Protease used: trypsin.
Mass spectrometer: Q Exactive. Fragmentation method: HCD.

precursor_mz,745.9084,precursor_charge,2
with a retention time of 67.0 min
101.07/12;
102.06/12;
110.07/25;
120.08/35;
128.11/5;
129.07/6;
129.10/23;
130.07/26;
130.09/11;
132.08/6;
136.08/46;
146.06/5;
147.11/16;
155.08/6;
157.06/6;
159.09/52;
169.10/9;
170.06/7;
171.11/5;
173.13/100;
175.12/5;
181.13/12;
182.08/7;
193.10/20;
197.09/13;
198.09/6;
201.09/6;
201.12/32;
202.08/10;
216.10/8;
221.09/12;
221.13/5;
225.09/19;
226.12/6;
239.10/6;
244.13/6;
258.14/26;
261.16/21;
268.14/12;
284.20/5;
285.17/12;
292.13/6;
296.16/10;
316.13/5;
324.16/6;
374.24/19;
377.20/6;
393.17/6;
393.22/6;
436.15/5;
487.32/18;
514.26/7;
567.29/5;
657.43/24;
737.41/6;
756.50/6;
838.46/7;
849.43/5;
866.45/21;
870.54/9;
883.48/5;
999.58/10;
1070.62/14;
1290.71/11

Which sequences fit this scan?
  SIGYAENVGIILNK [0.90]

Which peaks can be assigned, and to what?
102.06 (imm E), 129.10 (y1-18), 130.09 (y1-17), 136.08 (imm Y), 147.11 (y1), 171.11 (int. IG), 173.13 (a2), 193.10 (int. GY-28), 201.09 (int. AE), 201.12 (b2), 221.09 (int. GY), 244.13 (y2-17), 258.14 (b3), 261.16 (y2), 284.20 (int. GII), 292.13 (int. GYA), 374.24 (y3), 487.32 (y4), 657.43 (y6), 737.41 (precursor-17^2+), 756.50 (y7), 870.54 (y8), 999.58 (y9), 1070.62 (y10), 1290.71 (y12)

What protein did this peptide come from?
Protein suppressor of forked (su(f), P25991), residues 578 to 591.

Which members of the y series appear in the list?
y1, y2, y3, y4, y6, y7, y8, y9, y10 and y12.

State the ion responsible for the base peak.
m/z 173.13 represents a2, namely the first 2 residues (SI), charge 1+, minus CO.